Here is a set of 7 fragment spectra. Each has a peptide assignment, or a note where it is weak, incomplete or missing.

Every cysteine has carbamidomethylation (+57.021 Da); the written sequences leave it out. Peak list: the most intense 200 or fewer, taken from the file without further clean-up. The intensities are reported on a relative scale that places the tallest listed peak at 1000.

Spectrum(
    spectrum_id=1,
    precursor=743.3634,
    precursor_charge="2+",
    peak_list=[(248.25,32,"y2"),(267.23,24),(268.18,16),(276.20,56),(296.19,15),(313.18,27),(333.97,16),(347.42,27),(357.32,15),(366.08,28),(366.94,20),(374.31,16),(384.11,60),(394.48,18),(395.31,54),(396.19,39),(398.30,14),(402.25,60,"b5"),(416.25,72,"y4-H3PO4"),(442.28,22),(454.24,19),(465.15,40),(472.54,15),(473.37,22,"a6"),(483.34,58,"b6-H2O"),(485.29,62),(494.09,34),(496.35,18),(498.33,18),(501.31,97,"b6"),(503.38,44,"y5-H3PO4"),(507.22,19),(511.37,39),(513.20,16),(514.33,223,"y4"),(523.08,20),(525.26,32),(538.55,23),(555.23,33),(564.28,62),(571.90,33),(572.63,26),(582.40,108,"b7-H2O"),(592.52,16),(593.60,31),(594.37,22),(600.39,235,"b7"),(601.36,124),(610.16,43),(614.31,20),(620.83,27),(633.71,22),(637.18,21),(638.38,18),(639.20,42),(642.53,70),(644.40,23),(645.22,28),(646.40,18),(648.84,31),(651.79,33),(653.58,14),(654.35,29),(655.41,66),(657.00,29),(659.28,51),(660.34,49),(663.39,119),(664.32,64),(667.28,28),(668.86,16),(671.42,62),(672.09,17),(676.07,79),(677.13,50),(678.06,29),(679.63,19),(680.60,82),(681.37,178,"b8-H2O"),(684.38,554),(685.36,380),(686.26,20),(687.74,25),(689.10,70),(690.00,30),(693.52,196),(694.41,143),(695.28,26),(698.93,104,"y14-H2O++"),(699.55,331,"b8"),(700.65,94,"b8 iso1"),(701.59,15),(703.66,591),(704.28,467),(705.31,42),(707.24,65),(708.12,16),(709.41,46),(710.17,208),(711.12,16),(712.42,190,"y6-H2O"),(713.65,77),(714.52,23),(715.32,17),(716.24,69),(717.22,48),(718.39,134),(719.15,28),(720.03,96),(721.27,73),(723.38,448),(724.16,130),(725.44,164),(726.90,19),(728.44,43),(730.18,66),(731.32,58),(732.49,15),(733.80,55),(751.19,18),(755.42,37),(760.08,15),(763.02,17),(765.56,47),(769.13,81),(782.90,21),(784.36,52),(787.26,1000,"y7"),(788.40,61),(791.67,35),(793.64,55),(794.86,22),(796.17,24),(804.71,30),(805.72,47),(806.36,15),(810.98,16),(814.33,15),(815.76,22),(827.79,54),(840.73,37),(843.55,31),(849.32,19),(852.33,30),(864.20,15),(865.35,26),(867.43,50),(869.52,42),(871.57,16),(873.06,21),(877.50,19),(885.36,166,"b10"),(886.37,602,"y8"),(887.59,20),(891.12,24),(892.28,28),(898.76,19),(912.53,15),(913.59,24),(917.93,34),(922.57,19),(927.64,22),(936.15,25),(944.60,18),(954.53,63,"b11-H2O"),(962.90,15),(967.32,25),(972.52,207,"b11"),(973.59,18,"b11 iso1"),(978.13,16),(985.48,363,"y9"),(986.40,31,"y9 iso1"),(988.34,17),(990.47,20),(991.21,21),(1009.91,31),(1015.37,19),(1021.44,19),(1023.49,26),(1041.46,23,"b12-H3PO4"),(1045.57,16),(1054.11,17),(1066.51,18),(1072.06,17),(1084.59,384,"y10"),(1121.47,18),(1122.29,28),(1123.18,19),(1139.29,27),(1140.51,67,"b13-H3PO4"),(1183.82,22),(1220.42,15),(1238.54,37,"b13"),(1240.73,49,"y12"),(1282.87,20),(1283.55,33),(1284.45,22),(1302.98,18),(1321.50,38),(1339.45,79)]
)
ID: ASSGVVVVGESS(ph)VTK
Estimated confidence: strong
Modifications: phosphorylation on S12; Formula: C59H105N16O26P; Precursor error: -0.1 ppm; Bond coverage: 8 of 14; Source protein: Probable serine/threonine-protein kinase At1g54610 (At1g54610, Q9ZVM9); Observed mass: 1484.712 Da

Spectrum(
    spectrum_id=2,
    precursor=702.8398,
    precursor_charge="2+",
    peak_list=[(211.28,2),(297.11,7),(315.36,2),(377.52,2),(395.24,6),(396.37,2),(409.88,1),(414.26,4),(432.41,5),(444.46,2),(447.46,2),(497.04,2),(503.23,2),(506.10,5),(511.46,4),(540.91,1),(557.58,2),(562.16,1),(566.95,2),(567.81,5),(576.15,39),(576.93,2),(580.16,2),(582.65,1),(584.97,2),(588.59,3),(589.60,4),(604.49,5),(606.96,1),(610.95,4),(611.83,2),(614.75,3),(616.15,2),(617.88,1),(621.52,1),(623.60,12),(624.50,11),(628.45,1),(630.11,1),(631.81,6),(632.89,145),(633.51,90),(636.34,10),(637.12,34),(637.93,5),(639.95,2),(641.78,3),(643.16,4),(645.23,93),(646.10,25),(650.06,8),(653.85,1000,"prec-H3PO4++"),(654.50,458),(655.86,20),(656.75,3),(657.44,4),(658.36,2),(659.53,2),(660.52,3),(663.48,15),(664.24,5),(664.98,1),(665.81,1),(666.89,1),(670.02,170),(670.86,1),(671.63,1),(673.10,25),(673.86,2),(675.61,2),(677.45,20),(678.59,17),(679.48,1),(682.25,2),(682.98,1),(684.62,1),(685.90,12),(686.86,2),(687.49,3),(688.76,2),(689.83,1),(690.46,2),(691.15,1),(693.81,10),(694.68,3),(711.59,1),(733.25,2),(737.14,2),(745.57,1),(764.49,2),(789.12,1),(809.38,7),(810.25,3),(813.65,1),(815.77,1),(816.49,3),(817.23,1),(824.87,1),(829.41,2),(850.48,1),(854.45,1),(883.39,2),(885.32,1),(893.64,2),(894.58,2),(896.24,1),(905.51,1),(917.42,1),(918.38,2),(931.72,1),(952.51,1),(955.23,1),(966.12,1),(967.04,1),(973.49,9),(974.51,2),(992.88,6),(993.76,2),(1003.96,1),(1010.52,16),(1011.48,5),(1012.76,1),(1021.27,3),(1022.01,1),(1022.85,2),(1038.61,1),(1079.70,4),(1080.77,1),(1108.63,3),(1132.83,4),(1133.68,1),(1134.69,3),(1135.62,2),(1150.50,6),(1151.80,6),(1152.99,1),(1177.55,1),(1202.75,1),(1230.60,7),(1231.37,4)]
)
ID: ARS(ph)PPRVEQER
Estimated confidence: weak
Observed mass: 1403.665 Da

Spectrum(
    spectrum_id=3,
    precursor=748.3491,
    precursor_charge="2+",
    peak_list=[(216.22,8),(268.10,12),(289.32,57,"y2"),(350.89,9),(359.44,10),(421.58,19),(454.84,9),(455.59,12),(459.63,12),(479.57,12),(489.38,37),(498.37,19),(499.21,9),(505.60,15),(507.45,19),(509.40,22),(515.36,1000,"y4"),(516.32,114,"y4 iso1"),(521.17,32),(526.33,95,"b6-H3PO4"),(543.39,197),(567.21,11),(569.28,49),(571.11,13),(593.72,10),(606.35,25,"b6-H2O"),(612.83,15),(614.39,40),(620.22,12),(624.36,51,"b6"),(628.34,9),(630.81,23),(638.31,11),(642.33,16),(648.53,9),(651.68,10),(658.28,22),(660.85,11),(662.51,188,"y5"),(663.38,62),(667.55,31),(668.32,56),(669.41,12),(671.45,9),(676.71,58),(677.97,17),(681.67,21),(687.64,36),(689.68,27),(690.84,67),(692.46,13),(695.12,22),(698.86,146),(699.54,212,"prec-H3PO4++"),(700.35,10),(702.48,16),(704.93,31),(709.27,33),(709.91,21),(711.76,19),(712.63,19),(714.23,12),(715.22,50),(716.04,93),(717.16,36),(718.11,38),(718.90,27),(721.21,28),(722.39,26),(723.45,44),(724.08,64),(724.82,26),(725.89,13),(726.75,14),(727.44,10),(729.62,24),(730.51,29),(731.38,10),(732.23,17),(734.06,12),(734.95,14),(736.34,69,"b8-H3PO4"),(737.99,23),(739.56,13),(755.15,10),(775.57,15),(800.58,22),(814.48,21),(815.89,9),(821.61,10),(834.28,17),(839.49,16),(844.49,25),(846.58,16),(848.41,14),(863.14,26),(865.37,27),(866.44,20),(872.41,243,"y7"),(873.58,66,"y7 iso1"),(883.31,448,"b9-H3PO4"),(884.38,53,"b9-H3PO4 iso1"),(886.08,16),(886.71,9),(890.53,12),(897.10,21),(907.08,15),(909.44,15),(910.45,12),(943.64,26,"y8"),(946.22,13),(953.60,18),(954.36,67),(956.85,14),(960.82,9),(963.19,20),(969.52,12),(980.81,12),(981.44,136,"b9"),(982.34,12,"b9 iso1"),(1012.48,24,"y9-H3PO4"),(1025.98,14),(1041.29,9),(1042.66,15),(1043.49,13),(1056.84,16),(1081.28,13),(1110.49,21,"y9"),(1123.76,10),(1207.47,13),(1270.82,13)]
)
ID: AVSQS(ph)APLFPENR
Estimated confidence: strong
Modifications: phosphorylation on S5; Formula: C62H99N18O23P; Precursor error: -2.1 ppm; Bond coverage: 6 of 12; Observed mass: 1494.684 Da

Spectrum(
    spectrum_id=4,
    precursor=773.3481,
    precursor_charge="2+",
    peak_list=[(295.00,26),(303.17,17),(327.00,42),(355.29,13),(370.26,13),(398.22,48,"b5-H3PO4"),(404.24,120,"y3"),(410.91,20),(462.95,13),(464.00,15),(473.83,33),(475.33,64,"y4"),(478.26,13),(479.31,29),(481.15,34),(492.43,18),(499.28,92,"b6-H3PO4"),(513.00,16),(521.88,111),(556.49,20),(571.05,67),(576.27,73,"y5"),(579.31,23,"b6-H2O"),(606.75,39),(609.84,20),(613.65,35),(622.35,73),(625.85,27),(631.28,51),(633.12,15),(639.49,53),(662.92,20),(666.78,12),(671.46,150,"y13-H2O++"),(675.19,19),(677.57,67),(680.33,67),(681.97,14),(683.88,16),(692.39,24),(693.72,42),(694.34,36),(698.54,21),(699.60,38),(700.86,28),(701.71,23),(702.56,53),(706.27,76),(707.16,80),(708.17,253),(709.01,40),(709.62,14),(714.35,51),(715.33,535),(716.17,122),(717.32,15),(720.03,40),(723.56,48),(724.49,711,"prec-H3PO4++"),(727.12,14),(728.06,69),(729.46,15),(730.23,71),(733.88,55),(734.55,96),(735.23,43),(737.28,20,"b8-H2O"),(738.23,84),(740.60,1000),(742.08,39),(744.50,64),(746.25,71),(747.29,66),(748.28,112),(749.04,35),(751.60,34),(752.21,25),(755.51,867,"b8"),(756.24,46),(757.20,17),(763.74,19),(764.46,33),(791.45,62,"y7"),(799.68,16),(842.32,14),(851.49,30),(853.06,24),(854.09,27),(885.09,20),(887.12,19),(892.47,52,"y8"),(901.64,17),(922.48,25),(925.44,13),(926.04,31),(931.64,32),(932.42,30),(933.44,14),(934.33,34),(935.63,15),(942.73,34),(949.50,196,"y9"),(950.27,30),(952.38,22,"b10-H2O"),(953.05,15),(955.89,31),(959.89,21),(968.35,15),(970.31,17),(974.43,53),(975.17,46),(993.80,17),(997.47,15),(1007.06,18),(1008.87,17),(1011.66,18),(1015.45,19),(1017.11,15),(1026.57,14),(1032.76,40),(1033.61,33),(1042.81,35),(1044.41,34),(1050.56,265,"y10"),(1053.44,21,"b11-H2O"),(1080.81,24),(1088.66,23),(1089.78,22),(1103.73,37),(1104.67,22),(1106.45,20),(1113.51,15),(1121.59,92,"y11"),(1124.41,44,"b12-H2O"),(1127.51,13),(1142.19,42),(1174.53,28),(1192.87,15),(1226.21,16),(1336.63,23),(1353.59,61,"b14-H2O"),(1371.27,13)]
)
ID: SVS(ph)AATGTNTTATQR
Estimated confidence: strong
Lower-ranked matches: S(ph)VSAATGTNTTATQR - very weak
Modifications: phosphorylation on S3; Formula: C57H101N20O28P; Precursor error: -1.0 ppm; Bond coverage: 8 of 14; Observed mass: 1544.682 Da

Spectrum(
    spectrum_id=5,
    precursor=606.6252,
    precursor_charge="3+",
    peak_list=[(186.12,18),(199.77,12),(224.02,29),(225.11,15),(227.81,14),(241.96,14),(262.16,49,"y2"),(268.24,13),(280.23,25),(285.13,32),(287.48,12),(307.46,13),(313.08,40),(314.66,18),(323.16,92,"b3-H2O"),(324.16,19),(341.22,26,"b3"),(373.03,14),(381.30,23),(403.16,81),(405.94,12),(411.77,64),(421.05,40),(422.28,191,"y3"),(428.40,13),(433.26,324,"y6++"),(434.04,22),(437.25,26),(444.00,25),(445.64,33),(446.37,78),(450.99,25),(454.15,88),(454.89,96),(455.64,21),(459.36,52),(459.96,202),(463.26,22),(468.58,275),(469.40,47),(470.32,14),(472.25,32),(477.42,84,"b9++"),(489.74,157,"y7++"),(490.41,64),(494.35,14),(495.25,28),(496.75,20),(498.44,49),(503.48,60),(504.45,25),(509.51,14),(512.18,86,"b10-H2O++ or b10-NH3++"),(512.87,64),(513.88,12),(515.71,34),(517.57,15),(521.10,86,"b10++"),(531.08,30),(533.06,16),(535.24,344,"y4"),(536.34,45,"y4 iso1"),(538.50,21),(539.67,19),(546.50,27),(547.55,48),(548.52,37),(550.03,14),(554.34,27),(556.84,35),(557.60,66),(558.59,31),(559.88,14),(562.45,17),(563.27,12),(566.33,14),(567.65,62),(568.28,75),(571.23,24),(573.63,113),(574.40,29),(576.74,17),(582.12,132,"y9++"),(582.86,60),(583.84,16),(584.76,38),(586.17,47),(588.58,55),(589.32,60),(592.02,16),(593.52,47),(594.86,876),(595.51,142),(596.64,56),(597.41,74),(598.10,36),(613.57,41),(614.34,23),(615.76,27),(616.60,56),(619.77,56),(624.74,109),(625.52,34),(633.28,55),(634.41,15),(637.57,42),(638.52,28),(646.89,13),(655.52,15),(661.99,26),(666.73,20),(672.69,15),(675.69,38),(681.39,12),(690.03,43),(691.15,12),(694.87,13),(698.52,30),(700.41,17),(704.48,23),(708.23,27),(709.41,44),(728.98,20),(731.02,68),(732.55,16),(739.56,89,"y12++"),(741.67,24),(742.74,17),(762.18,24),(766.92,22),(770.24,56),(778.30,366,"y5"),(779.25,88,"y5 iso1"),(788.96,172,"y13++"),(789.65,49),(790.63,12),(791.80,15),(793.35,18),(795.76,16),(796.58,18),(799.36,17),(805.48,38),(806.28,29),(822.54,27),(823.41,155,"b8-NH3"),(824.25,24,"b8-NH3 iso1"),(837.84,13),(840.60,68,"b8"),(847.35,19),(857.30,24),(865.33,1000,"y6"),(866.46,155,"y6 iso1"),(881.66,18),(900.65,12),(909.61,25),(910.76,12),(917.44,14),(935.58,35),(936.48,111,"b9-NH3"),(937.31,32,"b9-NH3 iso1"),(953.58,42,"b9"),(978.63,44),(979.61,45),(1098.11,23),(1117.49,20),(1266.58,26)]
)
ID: QLVKGEANISY(ph)ICSR
Estimated confidence: strong
Lower-ranked matches: QLVKGEANIS(ph)YICSR - very weak
Modifications: phosphorylation on Y11; Formula: C74H125N22O27PS; Precursor error: -0.3 ppm; Bond coverage: 9 of 14; Observed mass: 1816.854 Da

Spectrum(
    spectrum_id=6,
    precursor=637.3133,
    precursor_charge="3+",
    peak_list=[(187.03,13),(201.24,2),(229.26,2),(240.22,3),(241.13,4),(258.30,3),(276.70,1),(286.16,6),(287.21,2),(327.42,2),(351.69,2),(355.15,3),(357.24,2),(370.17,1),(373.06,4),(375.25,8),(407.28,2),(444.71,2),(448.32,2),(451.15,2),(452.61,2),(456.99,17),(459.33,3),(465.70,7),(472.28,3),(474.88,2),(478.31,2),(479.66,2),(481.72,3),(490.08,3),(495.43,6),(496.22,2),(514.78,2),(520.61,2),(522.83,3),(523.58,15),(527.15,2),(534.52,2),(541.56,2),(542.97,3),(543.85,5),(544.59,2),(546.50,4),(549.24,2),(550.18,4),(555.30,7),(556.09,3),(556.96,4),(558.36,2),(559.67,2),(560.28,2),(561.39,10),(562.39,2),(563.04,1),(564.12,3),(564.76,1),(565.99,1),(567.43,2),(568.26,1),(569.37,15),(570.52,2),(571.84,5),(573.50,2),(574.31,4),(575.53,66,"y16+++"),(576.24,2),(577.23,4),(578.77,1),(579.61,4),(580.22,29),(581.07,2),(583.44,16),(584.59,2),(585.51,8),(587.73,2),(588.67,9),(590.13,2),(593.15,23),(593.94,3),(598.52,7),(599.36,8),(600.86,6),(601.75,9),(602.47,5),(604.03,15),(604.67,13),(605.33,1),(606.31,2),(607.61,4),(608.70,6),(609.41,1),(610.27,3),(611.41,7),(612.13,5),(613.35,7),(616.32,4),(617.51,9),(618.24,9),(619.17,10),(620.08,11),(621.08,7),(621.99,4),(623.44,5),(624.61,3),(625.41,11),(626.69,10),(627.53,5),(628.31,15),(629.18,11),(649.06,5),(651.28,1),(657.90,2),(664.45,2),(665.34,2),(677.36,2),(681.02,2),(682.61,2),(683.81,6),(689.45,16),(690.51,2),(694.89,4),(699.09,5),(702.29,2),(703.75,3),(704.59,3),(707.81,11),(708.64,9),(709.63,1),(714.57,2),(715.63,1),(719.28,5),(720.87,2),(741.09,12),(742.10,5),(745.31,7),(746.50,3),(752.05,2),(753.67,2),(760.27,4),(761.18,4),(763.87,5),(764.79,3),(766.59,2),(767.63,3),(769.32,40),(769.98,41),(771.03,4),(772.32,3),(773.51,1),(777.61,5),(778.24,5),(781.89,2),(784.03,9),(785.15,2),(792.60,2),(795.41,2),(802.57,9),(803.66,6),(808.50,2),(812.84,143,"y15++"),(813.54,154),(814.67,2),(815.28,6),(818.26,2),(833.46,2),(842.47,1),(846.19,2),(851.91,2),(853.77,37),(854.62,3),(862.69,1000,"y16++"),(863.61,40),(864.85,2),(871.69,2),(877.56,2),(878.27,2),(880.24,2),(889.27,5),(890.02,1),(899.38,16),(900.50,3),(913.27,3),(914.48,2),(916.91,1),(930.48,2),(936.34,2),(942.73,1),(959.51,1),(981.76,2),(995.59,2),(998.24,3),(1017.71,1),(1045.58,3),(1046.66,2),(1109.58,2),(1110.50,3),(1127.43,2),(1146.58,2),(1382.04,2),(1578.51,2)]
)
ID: SVVSGDLSGLAQS(ph)PQKEK
Estimated confidence: strong
Lower-ranked matches: SVVSGDLS(ph)GLAQSPQKEK - very weak
Modifications: phosphorylation on S13; Formula: C77H133N22O32P; Precursor error: -0.7 ppm; Bond coverage: 2 of 17; Observed mass: 1908.918 Da

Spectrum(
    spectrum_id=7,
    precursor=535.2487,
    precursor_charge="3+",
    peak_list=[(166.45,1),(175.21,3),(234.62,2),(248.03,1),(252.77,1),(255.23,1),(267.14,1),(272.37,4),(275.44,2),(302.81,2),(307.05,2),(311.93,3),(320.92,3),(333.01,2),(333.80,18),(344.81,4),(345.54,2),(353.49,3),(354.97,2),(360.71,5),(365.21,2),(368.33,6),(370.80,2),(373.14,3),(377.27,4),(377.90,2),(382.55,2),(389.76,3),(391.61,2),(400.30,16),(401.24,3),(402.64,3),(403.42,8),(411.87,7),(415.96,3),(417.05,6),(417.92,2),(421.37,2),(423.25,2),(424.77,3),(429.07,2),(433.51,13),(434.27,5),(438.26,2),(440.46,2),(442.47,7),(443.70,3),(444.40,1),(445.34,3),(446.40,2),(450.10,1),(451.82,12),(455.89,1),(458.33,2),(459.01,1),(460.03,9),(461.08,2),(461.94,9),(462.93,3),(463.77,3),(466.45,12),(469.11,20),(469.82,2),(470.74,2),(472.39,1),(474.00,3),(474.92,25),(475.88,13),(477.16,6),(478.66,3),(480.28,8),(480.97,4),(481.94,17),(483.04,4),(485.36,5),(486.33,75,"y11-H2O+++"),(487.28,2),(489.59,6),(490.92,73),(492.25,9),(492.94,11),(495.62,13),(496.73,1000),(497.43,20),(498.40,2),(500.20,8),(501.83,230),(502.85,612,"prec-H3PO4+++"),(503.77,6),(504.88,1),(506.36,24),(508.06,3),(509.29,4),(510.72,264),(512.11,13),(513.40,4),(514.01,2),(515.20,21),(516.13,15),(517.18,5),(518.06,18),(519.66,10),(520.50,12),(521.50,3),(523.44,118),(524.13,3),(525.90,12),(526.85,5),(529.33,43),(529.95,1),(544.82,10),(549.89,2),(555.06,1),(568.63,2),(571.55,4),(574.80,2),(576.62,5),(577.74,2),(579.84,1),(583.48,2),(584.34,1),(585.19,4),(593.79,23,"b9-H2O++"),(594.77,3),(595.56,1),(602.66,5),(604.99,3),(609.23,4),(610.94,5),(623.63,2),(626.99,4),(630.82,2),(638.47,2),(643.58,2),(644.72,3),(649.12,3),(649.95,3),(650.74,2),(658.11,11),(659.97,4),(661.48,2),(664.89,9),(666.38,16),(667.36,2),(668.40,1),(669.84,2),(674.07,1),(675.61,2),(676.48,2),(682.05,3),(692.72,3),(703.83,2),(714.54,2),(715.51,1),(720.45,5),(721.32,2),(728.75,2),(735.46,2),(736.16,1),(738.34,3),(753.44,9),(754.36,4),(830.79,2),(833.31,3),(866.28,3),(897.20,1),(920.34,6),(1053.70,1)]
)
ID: ERS(ph)RELSHEQPR
Estimated confidence: weak
Lower-ranked matches: ERSRELS(ph)HEQPR - weak
Observed mass: 1602.724 Da

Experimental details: Species: Arabidopsis thaliana. The protein sample was treated with trypsin for digestion. The experiment used LTQ Orbitrap as its mass spectrometer. The fragment scans are low resolution (about ±0.5 m/z).